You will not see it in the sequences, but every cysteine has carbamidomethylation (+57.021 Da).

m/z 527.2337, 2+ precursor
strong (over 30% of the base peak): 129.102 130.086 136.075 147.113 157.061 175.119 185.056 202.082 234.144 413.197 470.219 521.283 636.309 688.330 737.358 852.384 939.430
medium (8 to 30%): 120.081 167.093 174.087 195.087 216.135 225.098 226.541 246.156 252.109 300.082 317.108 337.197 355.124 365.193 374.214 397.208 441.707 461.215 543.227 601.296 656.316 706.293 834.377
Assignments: 175.119 [y1+]; 246.156 [y2+]; 374.214 [y3+]; 521.283 [y4+]; 636.309 [y5+]; 737.358 [y6+]; 852.384 [y7+]; 202.082 [b2+]; 317.108 [b3+]; 834.377 [y7-H2O+]; 185.056 [b2-NH3+]; 300.082 [b3-NH3+]; 174.087 [a2+]; 120.081 [immonium F]
Interpretation: SNDTDFQAR (confidence 99%)
Modified residues: none; Cleavages seen: 7 of 8; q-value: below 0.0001; Taxon: Fervidobacterium pennivorans; Observed mass: 1052.453 Da; Peptide ends: one end was not made by the enzyme

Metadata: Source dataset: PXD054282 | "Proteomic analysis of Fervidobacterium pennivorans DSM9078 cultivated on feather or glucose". The sample was obtained from Fervidobacterium pennivorans DSM 9078. Sample conditions: strain: DSM 9078; genome: CP003260. The digesting enzyme was trypsin. Analysis was carried out on Orbitrap Exploris 480.